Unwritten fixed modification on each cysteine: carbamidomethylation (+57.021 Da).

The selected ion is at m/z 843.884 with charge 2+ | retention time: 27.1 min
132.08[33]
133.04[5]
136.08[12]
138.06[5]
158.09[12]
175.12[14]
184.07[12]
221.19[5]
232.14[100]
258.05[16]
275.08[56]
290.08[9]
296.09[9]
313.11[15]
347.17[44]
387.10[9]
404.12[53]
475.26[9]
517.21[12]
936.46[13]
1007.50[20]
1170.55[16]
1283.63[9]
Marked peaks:
m/z 175.12: y1 +R
m/z 232.14: y2 +G
m/z 347.17: y3 +N(+0.98)
m/z 475.26: y4 +K
m/z 936.46: y8
m/z 1007.50: y9 +A
m/z 1170.55: y10 +Y
m/z 1283.63: y11 +L
m/z 275.08: b2 +NC
m/z 404.12: b3 +E
m/z 517.21: b4 +L
m/z 158.09: y1-NH3
m/z 258.05: b2-NH3
m/z 387.10: b3-NH3
m/z 290.08: internal CE
m/z 133.04: Imm-C(cam)
m/z 136.08: Imm-Y
Assignment: NCELYATCSIKN(+0.98)GR [firm]
Protein: Coagulation factor IX (F9, F6RFT9)
Protein positions: 127-140
Species: Equus caballus
Precursor neutral mass: 1685.753 Da

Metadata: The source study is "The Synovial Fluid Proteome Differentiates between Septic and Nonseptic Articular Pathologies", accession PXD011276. Organism(s): Equus caballus. Sample conditions: material: synovial fluid; health: osteoarthritis; extract: ProteoMiner low-abundance protein enrichment, on-bead tryptic digest. The digest was prepared with trypsin. Which instrument? Q Exactive.